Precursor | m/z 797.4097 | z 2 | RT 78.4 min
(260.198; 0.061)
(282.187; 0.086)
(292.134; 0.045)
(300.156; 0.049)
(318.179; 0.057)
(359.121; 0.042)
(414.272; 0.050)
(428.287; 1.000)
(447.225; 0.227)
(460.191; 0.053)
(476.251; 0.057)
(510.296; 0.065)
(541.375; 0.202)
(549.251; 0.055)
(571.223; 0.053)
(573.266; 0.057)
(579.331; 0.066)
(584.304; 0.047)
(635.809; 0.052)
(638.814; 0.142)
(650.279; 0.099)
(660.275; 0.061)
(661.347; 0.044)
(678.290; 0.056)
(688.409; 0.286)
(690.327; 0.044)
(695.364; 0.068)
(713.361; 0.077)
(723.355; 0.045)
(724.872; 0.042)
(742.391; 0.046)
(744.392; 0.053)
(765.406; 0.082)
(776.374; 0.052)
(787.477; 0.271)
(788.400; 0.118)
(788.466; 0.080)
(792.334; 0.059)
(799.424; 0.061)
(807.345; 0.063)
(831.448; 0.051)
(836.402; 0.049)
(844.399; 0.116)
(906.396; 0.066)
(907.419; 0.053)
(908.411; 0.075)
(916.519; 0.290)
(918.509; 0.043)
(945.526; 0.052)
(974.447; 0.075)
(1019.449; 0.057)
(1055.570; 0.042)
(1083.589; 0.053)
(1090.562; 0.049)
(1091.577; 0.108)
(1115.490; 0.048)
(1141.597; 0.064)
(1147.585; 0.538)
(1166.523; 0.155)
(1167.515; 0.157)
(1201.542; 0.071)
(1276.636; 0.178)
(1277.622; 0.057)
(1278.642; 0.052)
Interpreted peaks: 260.20 y2, 300.16 int(GLE), 318.18 b3, 428.29 y4, 447.23 b4, 541.38 y5, 638.81 y11(2+), 660.28 b6-H2O, 678.29 b6, 688.41 y6, 695.36 y12(2+), 765.41 parent-CH4SO(2+), 787.48 y7, 788.40 parent-H2O(2+), 807.35 b7, 906.40 b8, 916.52 y8, 1083.59 y10-CH4SO, 1090.56 y9, 1147.59 y10, 1166.52 b10, 1276.64 y11
Shortlist:
1) FGLEGC[Propionamide]EVM[Oxidation]IPALK, probability 99%
Molecular formula: C71H116N16O21S2; Monoisotopic mass: 1592.7942 Da; Error: +6.7 ppm; Share of listed intensity explained: 61%; Bond coverage: 10 of 13; Neutral mass: 1592.805 Da

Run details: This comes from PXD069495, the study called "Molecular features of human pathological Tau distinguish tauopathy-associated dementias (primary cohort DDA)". Source organism: Homo sapiens. Cleaved with trypsin. Spectra from timsTOF Pro.